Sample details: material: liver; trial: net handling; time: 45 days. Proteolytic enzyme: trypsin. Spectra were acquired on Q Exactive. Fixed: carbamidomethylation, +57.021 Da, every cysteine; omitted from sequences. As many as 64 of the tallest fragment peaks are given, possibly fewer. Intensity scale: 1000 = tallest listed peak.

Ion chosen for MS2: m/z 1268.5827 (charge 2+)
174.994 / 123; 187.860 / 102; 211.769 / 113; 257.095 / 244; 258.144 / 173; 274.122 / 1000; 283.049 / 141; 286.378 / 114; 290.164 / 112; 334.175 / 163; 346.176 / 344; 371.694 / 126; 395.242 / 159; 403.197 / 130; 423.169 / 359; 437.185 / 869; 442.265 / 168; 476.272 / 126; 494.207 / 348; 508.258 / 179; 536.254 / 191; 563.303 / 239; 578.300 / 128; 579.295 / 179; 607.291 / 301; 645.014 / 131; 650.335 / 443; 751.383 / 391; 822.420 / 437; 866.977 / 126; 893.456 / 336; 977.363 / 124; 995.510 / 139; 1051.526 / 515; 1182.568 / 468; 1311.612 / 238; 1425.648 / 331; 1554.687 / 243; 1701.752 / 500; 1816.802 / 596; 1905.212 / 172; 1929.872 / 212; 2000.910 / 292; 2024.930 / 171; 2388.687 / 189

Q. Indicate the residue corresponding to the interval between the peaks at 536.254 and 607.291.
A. gap=71.037; residue=alanine (A); residue mass=71.037

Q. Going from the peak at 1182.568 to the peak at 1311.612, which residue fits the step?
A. The gap is 129.044, which matches glutamate (E), residue mass 129.043.

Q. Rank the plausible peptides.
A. LCYVALDFENEMGTAATSSSLEK (very strong, 99%)

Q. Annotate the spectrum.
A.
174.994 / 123 unknown; 187.860 / 102 unknown; 211.769 / 113 unknown; 257.095 / 244 unknown; 258.144 / 173 y2-H2O+; 274.122 / 1000 b2+; 283.049 / 141 unknown; 286.378 / 114 unknown; 290.164 / 112 unknown; 334.175 / 163 internal-YVA; 346.176 / 344 unknown; 371.694 / 126 unknown; 395.242 / 159 unknown; 403.197 / 130 unknown; 423.169 / 359 internal-CYV; 437.185 / 869 b3+; 442.265 / 168 unknown; 476.272 / 126 y4+; 494.207 / 348 internal-CYVA; 508.258 / 179 a4+; 536.254 / 191 b4+; 563.303 / 239 y5+; 578.300 / 128 unknown; 579.295 / 179 a5+; 607.291 / 301 b5+; 645.014 / 131 unknown; 650.335 / 443 y6+; 751.383 / 391 y7+; 822.420 / 437 y8+; 866.977 / 126 unknown; 893.456 / 336 y9+; 977.363 / 124 unknown; 995.510 / 139 unknown; 1051.526 / 515 y11+; 1182.568 / 468 y12+; 1311.612 / 238 y13+; 1425.648 / 331 y14+; 1554.687 / 243 y15+; 1701.752 / 500 y16+; 1816.802 / 596 y17+; 1905.212 / 172 unknown; 1929.872 / 212 y18+; 2000.910 / 292 y19+; 2024.930 / 171 unknown; 2388.687 / 189 unknown

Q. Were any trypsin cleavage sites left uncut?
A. Missed cleavages: none.

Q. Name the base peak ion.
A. m/z 274.122 is assigned as b2+, that is, the first 2 residues (LC), charge 1+.

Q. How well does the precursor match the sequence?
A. The deviation from the calculated m/z of 1268.5827 is 0.0 ppm.